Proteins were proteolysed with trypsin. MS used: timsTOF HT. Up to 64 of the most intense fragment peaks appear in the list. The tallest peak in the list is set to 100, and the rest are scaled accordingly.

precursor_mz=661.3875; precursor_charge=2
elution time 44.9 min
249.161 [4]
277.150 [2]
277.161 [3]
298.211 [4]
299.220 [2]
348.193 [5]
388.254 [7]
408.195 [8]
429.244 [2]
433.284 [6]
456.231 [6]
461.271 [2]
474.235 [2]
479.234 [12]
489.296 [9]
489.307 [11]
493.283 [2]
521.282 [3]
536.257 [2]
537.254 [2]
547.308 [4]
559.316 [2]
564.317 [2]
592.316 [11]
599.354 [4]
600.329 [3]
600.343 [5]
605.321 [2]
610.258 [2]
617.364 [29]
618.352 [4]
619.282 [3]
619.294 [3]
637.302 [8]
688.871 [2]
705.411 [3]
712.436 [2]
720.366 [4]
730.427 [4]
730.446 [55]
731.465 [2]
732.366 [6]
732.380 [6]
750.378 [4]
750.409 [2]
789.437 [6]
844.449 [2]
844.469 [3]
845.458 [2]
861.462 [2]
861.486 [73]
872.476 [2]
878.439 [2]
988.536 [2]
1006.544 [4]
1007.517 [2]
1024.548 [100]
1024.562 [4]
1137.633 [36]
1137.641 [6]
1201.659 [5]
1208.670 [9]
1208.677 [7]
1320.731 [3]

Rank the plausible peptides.
1. IAIYMIQTIQK (99%)

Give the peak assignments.
1024.548 → y8
861.486 → y7
730.446 → y6
1137.633 → y9
617.364 → y5
479.234 → internal AIYM
592.316 → b5
489.307 → y4
1208.670 → y10
408.195 → internal IYM
388.254 → y3
433.284 → a4
348.193 → internal AIY
1006.544 → y8-H2O
298.211 → b3
599.354 → y5-H2O
600.329 → y5-NH3
844.469 → y7-NH3
521.282 → internal IYMI
564.317 → a5
1007.517 → y8-NH3
712.436 → y6-H2O
536.257 → internal YMIQ
474.235 → internal MIQT
461.271 → b4

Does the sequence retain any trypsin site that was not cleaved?
No missed cleavages.

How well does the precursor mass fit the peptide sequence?
Against the calculated m/z of 661.3810, the error is +9.8 ppm.

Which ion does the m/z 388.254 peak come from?
The ion y3 accounts for m/z 388.254: the last 3 residues (IQK), charge 1+.